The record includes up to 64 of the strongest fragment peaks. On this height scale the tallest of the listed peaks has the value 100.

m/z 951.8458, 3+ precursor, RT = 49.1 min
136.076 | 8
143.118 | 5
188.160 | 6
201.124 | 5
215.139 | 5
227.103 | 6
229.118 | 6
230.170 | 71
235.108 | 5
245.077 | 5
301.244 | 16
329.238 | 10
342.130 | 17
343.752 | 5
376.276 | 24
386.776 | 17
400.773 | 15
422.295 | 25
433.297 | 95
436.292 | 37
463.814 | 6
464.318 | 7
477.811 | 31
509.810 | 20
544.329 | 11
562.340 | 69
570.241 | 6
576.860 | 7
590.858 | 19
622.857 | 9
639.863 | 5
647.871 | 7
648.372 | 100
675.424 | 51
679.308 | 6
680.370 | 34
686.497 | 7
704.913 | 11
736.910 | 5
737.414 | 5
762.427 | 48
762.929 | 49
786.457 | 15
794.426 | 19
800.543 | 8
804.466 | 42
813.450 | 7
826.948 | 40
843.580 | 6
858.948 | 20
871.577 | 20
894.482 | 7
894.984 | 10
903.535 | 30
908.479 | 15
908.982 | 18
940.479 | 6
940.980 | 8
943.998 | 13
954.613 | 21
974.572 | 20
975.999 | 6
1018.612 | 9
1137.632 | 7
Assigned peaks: 136.076 [imm(Y)]; 201.124 [internal-DI-CO]; 227.103 [internal-PE]; 229.118 [internal-DI]; 230.170 [tag ion]; 235.108 [internal-YA]; 245.077 [internal-ED]; 301.244 [a1]; 329.238 [b1]; 342.130 [internal-PED]; 343.752 [b2^2]; 376.276 [y1]; 400.773 [b3^2]; 433.297 [y2]; 436.292 [b4^2]; 509.810 [b5^2]; 544.329 [y3-H2O]; 562.340 [y3]; 570.241 [internal-PEDID]; 622.857 [b7^2]; 675.424 [y4]; 680.370 [b8^2]; 686.497 [b2]; 736.910 [b9^2]; 737.414 [b9^2 13C]; 786.457 [y5-H2O]; 794.426 [b10^2]; 800.543 [b3]; 804.466 [y5]; 843.580 [a4]; 858.948 [b11^2]; 871.577 [b4]; 903.535 [y6]; 940.479 [b12^2]; 940.980 [b12^2 13C]; 954.613 [b5-CH4SO]; 974.572 [y7]; 975.999 [b13^2]; 1018.612 [b5]; 1137.632 [y8]
Suggested sequence: (+229.16)-VK(+229.16)NAM(+15.99)PEDIDEYAVEIEGK(+229.16), 0.99
Modified residues: a TMT 6/10/11-plex tag on the N-terminus, a TMT 6/10/11-plex tag on K2, oxidation on M5 and a TMT 6/10/11-plex tag on K19
Chemical formula: C117[13C]12H208N25[15N]3O41S
Backbone bonds with an ion: 17 of 18
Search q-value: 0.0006
Neutral mass: 2852.516 Da
Order not fixed by the main ion series: P6-E7

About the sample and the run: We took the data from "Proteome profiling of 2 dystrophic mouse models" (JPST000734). Organism: Mus musculus. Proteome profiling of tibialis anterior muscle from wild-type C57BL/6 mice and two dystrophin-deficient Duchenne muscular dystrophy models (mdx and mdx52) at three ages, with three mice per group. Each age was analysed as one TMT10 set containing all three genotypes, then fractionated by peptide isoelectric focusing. Experimental condition: strain: C57BL/6 background; material: tibialis anterior muscle; health: mixed: healthy and Duchenne muscular dystrophy models; time: 16 weeks of age; multiplexed genotypes: wild type, mdx, mdx52 (3 mice each); fraction: IEF fraction 31. Proteolytic enzyme: trypsin. Acquisition details: instrument Q Exactive, fragmentation HCD.